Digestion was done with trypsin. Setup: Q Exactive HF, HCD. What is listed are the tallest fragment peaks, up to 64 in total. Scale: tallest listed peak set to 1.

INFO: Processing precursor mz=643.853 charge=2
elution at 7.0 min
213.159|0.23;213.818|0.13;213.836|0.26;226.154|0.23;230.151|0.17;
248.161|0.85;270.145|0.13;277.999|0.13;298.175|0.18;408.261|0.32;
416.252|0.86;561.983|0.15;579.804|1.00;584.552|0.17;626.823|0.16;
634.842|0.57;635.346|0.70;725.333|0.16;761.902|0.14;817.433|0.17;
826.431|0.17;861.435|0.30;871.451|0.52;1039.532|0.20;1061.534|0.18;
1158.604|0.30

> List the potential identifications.
KPK[+72.0211]SQETPATK
Assignment confidence: 0.90

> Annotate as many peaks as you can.
226.154	b2
230.151	y2-H2O
248.161	y2
270.145	int(TPA)
298.175	int(PK[+72.0211])
408.261	b3-H2O
416.252	y4
579.804	y10^2+
634.842	precursor-H2O^2+
635.346	precursor-NH3^2+
861.435	y8
871.451	b7
1039.532	b9
1061.534	y9
1158.604	y10

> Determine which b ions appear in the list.
b2, b7 and b9.

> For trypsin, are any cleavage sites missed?
Missed cleavages: none.